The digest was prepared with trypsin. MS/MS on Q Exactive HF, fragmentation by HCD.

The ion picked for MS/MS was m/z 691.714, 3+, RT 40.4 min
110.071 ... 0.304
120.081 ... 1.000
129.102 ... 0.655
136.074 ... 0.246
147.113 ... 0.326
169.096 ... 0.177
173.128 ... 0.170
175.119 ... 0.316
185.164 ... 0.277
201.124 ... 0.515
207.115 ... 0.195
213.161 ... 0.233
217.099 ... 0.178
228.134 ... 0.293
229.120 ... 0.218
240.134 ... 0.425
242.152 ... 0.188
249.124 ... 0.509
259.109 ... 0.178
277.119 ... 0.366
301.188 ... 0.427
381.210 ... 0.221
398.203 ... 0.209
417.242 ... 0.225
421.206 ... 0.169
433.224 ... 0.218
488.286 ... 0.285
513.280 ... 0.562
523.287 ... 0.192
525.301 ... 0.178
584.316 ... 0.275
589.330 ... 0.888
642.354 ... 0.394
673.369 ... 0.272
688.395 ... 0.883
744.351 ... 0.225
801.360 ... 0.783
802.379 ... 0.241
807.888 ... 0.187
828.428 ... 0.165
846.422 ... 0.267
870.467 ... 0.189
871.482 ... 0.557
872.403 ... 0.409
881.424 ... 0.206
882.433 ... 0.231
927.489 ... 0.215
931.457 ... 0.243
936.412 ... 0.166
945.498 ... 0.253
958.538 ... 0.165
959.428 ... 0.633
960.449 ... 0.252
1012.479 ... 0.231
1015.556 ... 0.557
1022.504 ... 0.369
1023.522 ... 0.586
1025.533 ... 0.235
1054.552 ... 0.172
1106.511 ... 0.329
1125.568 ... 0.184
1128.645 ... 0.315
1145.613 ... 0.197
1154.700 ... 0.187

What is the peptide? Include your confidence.
EKYPSIQVIGGNVVTAAQAK
ID confidence: 99%

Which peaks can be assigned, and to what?
y1-18 at 129.102, Y immonium at 136.074, y1 at 147.113, y2-17 at 201.124, internal-IGG at 228.134, b2-18 at 240.134, y4 at 417.242, b3 at 421.206, y5 at 488.286, internal-PSIQV at 525.301, y6 at 589.330, y7 at 688.395, b7-18 at 828.428, b7 at 846.422, b8-18 at 927.489, b8 at 945.498, y10 at 958.538, y11 at 1015.556, y12 at 1128.645

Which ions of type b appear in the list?
b3, b7 and b8.

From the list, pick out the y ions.
y1, y4, y5, y6, y7, y10, y11 and y12.

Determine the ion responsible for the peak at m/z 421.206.
The peak at m/z 421.206 is the ion b3, which here means the first 3 residues (EKY), charge 1+.

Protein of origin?
Inosine-5'-monophosphate dehydrogenase 2 (IMPDH2, Q3SWY3), residues 292 to 311.